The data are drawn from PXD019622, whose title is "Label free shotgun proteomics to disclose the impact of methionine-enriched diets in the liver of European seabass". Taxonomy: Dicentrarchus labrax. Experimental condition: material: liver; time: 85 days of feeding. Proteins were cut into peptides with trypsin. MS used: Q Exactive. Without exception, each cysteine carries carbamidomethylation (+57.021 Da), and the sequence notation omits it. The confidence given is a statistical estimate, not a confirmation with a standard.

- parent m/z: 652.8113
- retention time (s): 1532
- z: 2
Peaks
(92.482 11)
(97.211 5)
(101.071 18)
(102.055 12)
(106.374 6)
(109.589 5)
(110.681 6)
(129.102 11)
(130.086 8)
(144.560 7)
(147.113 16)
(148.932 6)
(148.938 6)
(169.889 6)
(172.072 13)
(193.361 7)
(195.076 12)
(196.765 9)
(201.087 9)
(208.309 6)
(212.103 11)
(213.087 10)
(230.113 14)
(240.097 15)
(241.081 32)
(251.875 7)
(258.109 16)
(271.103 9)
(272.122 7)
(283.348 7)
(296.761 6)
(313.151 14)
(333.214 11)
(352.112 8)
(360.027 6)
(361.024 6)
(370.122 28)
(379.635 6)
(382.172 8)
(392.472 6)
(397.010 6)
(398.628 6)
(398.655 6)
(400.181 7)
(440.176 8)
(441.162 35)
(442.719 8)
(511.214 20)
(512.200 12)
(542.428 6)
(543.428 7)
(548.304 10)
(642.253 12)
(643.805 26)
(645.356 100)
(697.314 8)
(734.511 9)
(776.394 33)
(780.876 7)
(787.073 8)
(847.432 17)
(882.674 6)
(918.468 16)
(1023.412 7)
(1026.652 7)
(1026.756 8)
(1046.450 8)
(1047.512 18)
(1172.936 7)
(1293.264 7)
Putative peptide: QEEAAMPSQSVK
Estimated probability: 0.99
Could also be: n/a
Mods: none
Chemical formula: C53H89N15O21S
Theoretical neutral mass: 1303.6078 Da
Precursor mass error: +0.2 ppm
Backbone bonds with an ion: 8 of 11
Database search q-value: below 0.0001
Protein: EH domain-containing protein 1 (ehd1a, A0A8C4GNZ1)
Position in protein: 402-413
Species: Dicentrarchus labrax
Neutral mass: 1303.608 Da
Order not fixed by the main ion series: Q1-E2, S8-Q9, S10-V11
Fragment ions:
- 101.071: a1
- 102.055: E immonium
- 129.102: y1-H2O
- 130.086: y1-NH3
- 147.113: y1
- 201.087: int. EA
- 230.113: a2
- 240.097: b2-H2O
- 241.081: b2-NH3
- 258.109: b2
- 272.122: int. EAA
- 313.151: int. PSQ
- 333.214: y3
- 370.122: b3-NH3
- 400.181: int. PSQS
- 440.176: b4-H2O
- 441.162: b4-NH3
- 511.214: b5-H2O
- 512.200: b5-NH3
- 548.304: y5
- 642.253: b6-H2O
- 643.805: parent-H2O 2+
- 645.356: y6
- 776.394: y7
- 847.432: y8
- 918.468: y9
- 1047.512: y10